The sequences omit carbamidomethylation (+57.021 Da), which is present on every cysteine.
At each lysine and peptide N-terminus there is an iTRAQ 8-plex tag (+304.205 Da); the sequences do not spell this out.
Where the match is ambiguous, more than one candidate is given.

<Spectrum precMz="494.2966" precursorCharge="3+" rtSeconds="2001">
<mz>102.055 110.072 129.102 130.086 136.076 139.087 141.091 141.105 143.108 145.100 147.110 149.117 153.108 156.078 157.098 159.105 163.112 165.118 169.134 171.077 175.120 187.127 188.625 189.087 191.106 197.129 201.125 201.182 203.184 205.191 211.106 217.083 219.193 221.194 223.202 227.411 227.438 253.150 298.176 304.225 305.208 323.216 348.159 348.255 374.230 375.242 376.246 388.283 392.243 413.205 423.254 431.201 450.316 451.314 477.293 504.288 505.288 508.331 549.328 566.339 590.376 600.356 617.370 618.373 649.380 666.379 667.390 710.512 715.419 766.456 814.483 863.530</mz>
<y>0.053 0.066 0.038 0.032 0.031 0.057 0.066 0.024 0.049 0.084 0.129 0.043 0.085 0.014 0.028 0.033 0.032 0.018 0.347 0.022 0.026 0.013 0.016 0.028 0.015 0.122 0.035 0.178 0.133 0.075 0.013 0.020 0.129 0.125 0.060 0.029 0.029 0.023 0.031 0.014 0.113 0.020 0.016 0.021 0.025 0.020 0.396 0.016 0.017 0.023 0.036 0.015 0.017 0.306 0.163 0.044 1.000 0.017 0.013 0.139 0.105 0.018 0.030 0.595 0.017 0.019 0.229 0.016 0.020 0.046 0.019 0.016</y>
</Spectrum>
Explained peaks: b(2) at 505.288; b(3) at 618.373; b(1) at 376.246; y(1) at 451.314; y(3) at 667.390; a(2) at 477.293; y(2) at 566.339; intact tag at 305.208; a(3) at 590.376; imm. E at 102.055; y(4) at 766.456; y(5)-18(2+) at 423.254; a(1) at 348.255; b(4) at 715.419; b(5) at 814.483; b(3)-18 at 600.356; y(3)-18 at 649.380
Hits:
#1 AELPVTDK [0.99]
PTMs: only the fixed ones | Monoisotopic mass: 1479.8758 Da | Precursor error: -5.3 ppm | Share of listed intensity explained: 55% | Bonds covered: 7 of 7 | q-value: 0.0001 | Neutral mass: 1479.868 Da | Order not fixed by the main ion series: none

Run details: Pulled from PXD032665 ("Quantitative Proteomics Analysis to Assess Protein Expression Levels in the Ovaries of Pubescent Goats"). The biological material was derived from Capra hircus. Experimental condition: strain: Anhui white goat; material: ovary; itraq mix: prepubertal and pubertal ovaries. Digestion enzyme: trypsin. The instrument in this experiment was Q Exactive HF.